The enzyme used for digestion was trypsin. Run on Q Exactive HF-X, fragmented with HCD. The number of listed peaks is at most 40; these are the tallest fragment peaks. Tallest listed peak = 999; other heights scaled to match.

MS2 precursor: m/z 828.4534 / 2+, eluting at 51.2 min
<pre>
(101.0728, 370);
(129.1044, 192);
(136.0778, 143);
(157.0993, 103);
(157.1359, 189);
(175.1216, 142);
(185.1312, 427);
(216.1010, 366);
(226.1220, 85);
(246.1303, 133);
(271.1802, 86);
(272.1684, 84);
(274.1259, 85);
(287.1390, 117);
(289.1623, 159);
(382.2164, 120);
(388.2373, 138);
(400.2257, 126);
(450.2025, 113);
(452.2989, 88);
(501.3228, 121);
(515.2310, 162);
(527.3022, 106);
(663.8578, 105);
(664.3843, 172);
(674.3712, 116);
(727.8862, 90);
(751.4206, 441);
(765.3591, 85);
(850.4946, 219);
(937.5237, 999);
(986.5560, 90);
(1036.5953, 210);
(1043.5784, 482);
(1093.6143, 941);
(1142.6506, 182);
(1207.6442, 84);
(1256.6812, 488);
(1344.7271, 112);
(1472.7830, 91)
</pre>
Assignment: IASQYGVSVSYLVNR
Conf.: firm
Modified residues: none
Formula: C74H118N20O23
Intensity explained: 76%
Bond coverage: 13 of 14
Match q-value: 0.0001
Order not shown by the fragments: I1-A2
Fragment annotation: immonium Q at 101.0728, internal GV-28 at 129.1044, immonium Y at 136.0778, internal GV at 157.0993, a(2) at 157.1359, y(1) at 175.1216, b(2) at 185.1312, internal SQ at 216.1010, b(3) at 272.1684, internal ASQ at 287.1390, y(2) at 289.1623, b(4)-18 at 382.2164, y(3) at 388.2373, b(4) at 400.2257, internal ASQY at 450.2025, y(4) at 501.3228, y(5) at 664.3843, y(13)-17^2+ at 727.8862, y(6) at 751.4206, y(7) at 850.4946, y(8) at 937.5237, y(9) at 1036.5953, y(10) at 1093.6143, y(11) at 1256.6812